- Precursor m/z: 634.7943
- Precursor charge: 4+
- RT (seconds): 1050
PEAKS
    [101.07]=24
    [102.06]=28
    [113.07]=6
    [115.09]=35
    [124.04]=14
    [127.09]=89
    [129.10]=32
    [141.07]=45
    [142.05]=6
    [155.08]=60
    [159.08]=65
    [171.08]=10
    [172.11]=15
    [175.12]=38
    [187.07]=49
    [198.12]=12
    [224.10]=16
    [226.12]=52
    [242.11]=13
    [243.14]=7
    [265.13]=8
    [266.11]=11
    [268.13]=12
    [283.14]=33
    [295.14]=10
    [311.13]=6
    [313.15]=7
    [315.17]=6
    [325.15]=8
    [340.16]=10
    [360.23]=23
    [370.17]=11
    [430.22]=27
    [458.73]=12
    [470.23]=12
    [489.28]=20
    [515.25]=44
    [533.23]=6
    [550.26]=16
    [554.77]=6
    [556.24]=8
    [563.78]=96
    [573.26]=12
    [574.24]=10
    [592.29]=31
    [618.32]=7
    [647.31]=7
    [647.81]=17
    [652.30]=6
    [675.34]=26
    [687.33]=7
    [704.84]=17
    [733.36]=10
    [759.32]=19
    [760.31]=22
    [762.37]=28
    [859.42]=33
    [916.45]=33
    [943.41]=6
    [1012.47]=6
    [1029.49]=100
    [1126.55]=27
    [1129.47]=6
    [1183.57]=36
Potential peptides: {"GESGNKGEPGSAGPQGPP[+15.9949]GPSGEEGKR": "90%"}
Molecular formula: C102H162N34O42 | Calculated monoisotopic mass: 2535.1586 Da | Mass error: -4.1 ppm | Explained intensity: 84% | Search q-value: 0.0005 | Protein's organism: Homo sapiens | Order taken from the database: G1-E2, S3-K6, G7-E8, P9-A12, P14-Q15, G25-K26
Marked peaks: imm. Q 101.07; imm. E 102.06; internal PG-CO 127.09; internal PG 155.08; a2+ 159.08; internal P[+15.9949]G 171.08; y3-NH3++ 172.11; y1+ 175.12; b2+ 187.07; internal PQ-CO 198.12; internal PGS-H2O 224.10; internal PQ 226.12; internal PGS 242.11; internal NK 243.14; internal GPP[+15.9949] 268.13; internal GPQ 283.14; internal PGSA 313.15; internal KGE 315.17; internal GPP[+15.9949]G 325.15; internal GPQG 340.16; y3+ 360.23; internal PGSAG 370.17; y8++ 430.22; y9++ 458.73; y14+++ 470.23; y4+ 489.28; y10++ 515.25; internal PQGPP[+15.9949]G 550.26; y11-H2O++ 554.77; b6-NH3+ 556.24; y11++ 563.78; b6+ 573.26; y12++ 592.29; y5+ 618.32; y13-H2O++ 647.31; y13-NH3++ 647.81; y6+ 675.34; y14++ 704.84; y15++ 733.36; b8+ 759.32; y7+ 762.37; y8+ 859.42; y9+ 916.45; y10-NH3+ 1012.47; y10+ 1029.49; y11+ 1126.55; y12+ 1183.57

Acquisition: The sample under study is from Homo sapiens. Digestion protease: trypsin. Instrument used: Q Exactive.